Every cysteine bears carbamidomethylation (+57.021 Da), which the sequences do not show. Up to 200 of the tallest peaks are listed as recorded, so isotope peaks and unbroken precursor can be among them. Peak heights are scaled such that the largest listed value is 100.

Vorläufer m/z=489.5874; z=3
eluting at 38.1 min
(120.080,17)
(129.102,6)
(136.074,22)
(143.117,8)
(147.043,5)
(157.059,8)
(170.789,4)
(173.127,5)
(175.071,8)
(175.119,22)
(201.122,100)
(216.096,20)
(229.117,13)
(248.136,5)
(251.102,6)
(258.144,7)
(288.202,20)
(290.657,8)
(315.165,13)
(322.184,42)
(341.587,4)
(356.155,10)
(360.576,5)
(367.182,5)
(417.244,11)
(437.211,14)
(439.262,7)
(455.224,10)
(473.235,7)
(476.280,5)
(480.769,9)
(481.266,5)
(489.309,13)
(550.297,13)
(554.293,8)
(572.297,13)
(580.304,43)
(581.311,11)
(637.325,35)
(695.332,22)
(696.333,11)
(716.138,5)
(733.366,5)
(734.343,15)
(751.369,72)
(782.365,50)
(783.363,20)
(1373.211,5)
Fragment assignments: immonium Y = 136.07; y1 = 175.12; b2 = 216.10; internal VTG = 258.14; y2 = 288.20; y4²⁺ = 290.66; b3 = 315.17; y3 = 417.24; b6-H2O = 554.29; b6 = 572.30; y4 = 580.30; y4 iso1 = 581.31; y5 = 695.33; y5 iso1 = 696.33; y6 = 782.37; y6 iso1 = 783.36
ID: SQVVTGISDYEIR
Assignment confidence: firm
Modified residues: none
Calculated mass: 1465.7413 Da
Error: -0.6 ppm
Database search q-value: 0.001
Protein's organism: Caenorhabditis elegans
Precursor neutral mass: 1465.740 Da

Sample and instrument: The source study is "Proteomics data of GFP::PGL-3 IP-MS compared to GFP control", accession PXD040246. The biological source of the sample is Caenorhabditis elegans. Sample details: material: embryos; treatment: heat stress (26 °C); extract: GFP-Trap immunoprecipitation. The proteins had been digested by trypsin. Acquired on Orbitrap Exploris 480 with HCD.